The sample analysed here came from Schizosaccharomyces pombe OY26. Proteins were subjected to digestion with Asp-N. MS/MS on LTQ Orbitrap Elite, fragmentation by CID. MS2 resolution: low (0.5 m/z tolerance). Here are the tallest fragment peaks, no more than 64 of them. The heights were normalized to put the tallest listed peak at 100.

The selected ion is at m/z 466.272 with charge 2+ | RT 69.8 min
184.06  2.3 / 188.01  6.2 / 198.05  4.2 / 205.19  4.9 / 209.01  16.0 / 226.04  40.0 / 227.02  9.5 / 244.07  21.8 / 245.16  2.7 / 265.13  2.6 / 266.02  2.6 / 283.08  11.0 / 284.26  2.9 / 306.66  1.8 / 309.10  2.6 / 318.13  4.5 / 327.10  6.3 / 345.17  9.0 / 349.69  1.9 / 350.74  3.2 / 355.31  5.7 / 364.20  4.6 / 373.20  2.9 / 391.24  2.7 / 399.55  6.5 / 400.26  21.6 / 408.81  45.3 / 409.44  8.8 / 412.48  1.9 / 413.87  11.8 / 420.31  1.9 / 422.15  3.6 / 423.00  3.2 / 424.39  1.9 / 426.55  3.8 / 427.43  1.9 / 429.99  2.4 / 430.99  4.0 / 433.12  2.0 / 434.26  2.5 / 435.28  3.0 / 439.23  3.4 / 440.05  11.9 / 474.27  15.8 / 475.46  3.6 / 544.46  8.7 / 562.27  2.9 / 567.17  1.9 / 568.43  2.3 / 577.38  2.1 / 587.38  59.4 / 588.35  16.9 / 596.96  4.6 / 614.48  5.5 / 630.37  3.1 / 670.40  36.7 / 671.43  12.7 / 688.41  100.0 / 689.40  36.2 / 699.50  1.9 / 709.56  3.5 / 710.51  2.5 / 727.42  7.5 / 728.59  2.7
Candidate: DKTIRLW (fairly confident, 90%); or DKTLRLW (doubtful, 10%)
Modified residues: none; Backbone bonds with an ion: 6 of 6; Residues the ladder does not order: none
Peak identities (first sequence): [(205.19, "y1"), (226.04, "b2-H2O"), (244.07, "b2"), (318.13, "y2"), (327.10, "b3-H2O"), (345.17, "b3"), (408.81, "y6++"), (474.27, "y3"), (475.46, "y3 isotope"), (587.38, "y4"), (588.35, "y4 isotope"), (614.48, "b5"), (688.41, "y5"), (689.40, "y5 isotope"), (727.42, "b6"), (728.59, "b6 isotope")]